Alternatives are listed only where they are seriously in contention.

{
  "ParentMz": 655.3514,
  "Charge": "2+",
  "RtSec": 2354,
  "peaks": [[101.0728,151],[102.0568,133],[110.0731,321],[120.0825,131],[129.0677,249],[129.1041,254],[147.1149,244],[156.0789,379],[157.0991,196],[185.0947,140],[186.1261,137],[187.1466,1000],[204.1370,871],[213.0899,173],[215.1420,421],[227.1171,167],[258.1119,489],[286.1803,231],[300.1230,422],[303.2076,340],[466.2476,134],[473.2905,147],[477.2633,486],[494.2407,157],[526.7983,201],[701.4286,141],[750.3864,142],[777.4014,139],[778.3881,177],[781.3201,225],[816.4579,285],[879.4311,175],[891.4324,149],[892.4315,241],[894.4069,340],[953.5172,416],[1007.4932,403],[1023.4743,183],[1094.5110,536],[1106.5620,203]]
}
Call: GAEVHDGDILVGK (0.70); GAEVHDGDLLVGK (0.30)
The sequence fits with Ile and with Leu.
Explained peaks under the best match:
147.11 → y1
204.14 → y2
303.21 → y3
701.43 → y7
816.46 → y8
953.52 → y9
477.26 → y9++
526.80 → y10++
129.07 → b2
258.11 → b3
494.24 → b5
781.32 → b8
894.41 → b9
1007.49 → b10
1106.56 → b11
129.10 → y1-H2O
186.13 → y2-H2O
286.18 → y3-NH3
101.07 → a2
466.25 → a5
157.10 → int. VG
102.06 → imm(E)
110.07 → imm(H)

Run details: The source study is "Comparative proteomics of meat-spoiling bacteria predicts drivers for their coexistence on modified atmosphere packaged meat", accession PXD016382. Sample details: material: bacterial cells; medium: meat simulation medium; time: exponential growth phase. Protein digestion was performed with trypsin. The peptide ions were fragmented by HCD; the mass spectrometer was Q Exactive HF-X.